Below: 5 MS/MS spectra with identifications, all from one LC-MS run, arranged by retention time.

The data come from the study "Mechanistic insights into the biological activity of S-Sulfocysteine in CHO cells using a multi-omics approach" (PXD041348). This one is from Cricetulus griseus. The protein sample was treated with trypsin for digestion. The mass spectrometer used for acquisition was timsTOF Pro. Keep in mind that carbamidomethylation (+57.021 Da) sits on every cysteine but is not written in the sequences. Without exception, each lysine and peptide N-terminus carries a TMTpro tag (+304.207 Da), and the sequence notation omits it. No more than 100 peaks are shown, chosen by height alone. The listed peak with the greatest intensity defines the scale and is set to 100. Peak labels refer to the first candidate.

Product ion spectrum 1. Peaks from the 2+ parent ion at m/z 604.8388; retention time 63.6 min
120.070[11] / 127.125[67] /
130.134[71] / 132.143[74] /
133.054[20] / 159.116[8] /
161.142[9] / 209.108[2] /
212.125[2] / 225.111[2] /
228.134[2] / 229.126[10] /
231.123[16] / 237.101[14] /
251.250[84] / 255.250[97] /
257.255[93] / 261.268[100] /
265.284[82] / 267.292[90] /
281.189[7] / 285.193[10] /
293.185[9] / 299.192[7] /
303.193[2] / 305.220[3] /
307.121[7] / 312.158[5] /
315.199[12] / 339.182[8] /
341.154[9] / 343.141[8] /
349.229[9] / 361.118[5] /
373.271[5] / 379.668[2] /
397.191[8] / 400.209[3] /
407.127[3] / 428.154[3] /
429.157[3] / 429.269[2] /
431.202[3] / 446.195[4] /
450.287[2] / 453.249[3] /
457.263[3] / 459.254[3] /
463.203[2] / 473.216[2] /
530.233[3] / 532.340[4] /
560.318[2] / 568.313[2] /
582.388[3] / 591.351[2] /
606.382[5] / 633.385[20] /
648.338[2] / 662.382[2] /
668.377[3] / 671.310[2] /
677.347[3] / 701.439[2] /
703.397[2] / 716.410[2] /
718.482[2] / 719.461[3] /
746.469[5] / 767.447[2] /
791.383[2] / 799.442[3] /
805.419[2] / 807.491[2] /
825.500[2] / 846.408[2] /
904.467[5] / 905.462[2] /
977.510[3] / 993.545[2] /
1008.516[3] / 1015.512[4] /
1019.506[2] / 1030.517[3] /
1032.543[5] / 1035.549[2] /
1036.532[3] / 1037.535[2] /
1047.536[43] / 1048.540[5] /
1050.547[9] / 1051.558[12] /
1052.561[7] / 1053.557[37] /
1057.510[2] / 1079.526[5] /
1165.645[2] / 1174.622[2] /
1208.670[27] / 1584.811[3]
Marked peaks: y3+ (463.203); y5+ (677.347); y6+ (791.383); b2+ (532.340); b3+ (633.385); b4+ (746.469); parent+ (1208.670); reporter ion (127.125); reporter ion (130.134); reporter ion (132.143)
Proposed peptides: {"LNTIQCR": "fairly high"}

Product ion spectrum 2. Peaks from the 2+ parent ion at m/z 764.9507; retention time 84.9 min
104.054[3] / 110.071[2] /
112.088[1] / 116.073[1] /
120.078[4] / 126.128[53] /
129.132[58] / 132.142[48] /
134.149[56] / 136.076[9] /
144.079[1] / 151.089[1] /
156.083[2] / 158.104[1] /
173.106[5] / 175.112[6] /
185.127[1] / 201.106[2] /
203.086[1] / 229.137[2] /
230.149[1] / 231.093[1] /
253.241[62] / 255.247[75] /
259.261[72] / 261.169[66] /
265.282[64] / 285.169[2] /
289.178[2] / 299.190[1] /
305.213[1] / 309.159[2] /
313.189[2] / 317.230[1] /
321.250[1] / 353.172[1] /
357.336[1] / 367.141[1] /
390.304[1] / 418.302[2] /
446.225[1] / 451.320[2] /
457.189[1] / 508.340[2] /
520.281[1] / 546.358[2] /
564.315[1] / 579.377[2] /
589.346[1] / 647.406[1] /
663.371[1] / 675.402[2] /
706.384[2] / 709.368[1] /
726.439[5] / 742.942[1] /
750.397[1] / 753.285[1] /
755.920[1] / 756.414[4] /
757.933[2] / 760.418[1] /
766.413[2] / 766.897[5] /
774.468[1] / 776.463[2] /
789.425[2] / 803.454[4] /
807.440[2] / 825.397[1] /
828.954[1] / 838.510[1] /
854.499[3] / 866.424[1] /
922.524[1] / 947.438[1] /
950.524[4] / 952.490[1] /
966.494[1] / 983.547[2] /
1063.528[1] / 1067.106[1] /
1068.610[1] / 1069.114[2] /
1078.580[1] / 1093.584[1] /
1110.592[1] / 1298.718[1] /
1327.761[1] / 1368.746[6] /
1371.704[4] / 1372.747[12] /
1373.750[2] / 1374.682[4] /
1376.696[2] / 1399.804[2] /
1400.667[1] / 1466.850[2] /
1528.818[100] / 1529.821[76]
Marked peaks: y1+ (451.320); y2+ (579.377); y3+ (726.439); y4+ (854.499); y5+ (983.547); b1+ (418.302); b2+ (546.358); b3+ (675.402); b4+ (803.454); b5+ (950.524); b6+ (1078.580); y6-H2O+ (1093.584); a1+ (390.304); a3+ (647.406); a5+ (922.524); Imm-F (120.078); whole tag (305.213); reporter ion (126.128); reporter ion (129.132); reporter ion (132.142); reporter ion (134.149)
Proposed peptides: {"IQEQFQK": "fairly high"}

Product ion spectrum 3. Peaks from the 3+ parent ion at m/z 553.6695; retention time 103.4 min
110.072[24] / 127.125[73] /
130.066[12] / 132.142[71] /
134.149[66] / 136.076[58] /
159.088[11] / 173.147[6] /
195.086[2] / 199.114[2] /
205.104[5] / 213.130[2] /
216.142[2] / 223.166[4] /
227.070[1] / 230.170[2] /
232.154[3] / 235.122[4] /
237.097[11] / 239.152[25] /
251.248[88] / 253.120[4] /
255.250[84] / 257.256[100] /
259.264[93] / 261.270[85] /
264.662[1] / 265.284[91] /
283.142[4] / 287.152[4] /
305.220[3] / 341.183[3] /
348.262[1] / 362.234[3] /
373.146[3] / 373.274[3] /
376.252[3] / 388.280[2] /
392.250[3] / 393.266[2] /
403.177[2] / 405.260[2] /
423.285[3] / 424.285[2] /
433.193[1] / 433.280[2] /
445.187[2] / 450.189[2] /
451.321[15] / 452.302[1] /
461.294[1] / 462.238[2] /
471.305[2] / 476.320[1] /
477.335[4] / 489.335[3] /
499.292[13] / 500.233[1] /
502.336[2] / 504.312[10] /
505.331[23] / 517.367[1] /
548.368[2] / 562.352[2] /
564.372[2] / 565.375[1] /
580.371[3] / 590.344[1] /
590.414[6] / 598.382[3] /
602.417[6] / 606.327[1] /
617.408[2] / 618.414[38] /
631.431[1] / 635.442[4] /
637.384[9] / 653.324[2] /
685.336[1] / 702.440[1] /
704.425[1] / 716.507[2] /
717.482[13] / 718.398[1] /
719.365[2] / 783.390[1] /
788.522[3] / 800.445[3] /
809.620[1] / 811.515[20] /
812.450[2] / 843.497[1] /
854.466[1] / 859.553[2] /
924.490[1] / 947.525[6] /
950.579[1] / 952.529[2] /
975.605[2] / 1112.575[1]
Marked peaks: y1+ (451.321); y2+ (580.371); y3+ (637.384); y4+ (800.445); b2+ (505.331); b3+ (618.414); b4+ (717.482); b5+ (788.522); b6+ (859.553); y2-H2O+ (562.352); y5-NH3+ (854.466); a2+ (477.335); a3+ (590.414); Imm-Y (136.076); reporter ion (127.125); reporter ion (132.142); reporter ion (134.149)
Proposed peptides: {"TVLVAAYGEK": "high"}

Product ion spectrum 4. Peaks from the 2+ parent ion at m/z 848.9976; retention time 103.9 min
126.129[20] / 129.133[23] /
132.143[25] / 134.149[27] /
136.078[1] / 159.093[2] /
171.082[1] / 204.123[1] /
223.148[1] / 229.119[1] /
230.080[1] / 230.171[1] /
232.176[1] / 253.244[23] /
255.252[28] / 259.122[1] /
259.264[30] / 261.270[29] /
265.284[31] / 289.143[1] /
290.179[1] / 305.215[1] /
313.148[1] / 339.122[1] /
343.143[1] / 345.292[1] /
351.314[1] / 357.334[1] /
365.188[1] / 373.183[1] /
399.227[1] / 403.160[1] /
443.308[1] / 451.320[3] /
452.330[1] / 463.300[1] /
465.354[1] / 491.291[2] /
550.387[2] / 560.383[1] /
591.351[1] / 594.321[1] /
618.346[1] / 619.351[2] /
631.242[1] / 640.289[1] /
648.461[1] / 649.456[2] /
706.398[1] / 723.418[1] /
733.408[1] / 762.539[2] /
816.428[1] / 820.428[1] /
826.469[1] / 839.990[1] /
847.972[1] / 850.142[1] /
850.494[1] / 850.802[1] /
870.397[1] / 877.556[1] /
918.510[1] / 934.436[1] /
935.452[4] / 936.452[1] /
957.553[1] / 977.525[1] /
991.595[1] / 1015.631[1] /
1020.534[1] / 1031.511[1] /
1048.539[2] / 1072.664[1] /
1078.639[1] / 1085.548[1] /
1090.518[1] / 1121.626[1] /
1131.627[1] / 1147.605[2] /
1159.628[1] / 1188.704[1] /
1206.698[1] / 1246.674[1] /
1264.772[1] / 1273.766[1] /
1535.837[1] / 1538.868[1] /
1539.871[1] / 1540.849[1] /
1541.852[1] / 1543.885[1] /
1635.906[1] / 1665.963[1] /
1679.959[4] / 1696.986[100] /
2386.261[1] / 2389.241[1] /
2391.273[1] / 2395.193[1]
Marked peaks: y1+ (451.320); y2+ (550.387); y3+ (649.456); y4+ (762.539); y7+ (1078.639); y8+ (1206.698); b1+ (491.291); b2+ (619.351); b4+ (820.428); b5+ (935.452); b6+ (1048.539); b7+ (1147.605); b8+ (1246.674); b6-NH3+ (1031.511); a1+ (463.300); a2+ (591.351); a6+ (1020.534); parent-H2O++ (839.990); parent+ (1696.986); Imm-W (159.093); whole tag (305.215); reporter ion (126.129); reporter ion (129.133); reporter ion (132.143); reporter ion (134.149); b5+ isotope (936.452)
Proposed peptides: {"WQSNDIVVK": "fairly high"}

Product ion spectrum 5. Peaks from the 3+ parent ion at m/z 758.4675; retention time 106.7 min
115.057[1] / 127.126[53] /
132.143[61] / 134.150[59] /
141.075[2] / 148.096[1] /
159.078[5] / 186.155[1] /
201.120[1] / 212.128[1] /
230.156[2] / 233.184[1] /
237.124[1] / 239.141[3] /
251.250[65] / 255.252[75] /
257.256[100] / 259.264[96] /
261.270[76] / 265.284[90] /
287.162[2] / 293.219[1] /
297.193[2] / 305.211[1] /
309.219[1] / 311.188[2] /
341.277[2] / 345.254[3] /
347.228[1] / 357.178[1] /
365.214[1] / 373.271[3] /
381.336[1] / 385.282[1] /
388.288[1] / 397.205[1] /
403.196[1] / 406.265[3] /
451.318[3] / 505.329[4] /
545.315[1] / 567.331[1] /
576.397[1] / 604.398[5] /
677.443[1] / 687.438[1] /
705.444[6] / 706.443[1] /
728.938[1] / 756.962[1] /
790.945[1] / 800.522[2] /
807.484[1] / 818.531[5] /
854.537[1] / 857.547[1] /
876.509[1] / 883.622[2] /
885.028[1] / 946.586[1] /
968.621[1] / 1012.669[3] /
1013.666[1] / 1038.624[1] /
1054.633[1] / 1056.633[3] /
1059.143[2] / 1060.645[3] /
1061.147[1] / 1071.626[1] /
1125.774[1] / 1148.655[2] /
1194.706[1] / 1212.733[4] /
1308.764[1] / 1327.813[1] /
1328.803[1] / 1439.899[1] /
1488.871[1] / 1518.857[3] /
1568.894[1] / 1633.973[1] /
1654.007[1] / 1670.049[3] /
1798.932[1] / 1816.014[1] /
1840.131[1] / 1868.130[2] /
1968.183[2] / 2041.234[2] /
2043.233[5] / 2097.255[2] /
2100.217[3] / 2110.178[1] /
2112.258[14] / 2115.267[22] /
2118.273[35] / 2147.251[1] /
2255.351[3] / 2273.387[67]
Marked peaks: y1+ (451.318); y2+ (883.622); y3+ (1012.669); y6+ (1327.813); y10++ (885.028); y11+ (1868.130); b1+ (406.265); b2+ (505.329); b3+ (604.398); b4+ (705.444); b5+ (818.531); b6+ (946.586); b8+ (1148.655); y10-NH3++ (876.509); b4-H2O+ (687.438); b5-H2O+ (800.522); a3+ (576.397); parent+ (2273.387); reporter ion (127.126); reporter ion (132.143); reporter ion (134.150); b4+ isotope (706.443); y3+ isotope (1013.666)
Proposed peptides: {"TVVTLQDSLEKK": "fairly high"}